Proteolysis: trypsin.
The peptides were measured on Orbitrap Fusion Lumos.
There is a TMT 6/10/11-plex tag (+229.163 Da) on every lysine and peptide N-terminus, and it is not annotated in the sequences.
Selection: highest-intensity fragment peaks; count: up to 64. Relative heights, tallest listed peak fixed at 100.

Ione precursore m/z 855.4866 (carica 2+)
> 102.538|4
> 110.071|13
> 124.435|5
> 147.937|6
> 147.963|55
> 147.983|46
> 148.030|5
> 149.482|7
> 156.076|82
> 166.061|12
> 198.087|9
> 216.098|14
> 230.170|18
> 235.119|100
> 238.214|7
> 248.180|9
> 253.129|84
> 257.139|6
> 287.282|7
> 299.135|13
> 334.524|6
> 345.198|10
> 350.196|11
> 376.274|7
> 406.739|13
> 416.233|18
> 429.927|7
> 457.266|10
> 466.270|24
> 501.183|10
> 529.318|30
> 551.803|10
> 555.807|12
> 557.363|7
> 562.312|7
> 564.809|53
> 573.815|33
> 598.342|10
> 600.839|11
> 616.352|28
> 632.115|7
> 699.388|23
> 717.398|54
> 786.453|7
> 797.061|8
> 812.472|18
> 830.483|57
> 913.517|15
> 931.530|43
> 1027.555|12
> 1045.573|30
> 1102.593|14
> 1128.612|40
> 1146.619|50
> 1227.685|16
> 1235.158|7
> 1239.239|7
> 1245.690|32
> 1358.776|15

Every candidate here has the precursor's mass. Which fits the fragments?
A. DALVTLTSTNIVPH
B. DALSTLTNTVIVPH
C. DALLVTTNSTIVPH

Answer: B

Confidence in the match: 99%
Peak assignments:
y1: 156.076
y2: 253.129
b1: 345.198
b2: 416.233
b3: 529.318
b4: 616.352
b5: 717.398
b6: 830.483
b7: 931.530
b8: 1045.573
b9: 1146.619
b10: 1245.690
b11: 1358.776
y2-H2O: 235.119
b4-H2O: 598.342
b5-H2O: 699.388
b6-H2O: 812.472
b7-H2O: 913.517
b8-H2O: 1027.555
b9-H2O: 1128.612
b10-H2O: 1227.685
internal-TN-H2O: 198.087
internal-TN: 216.098
H immonium: 110.071
intact tag: 230.170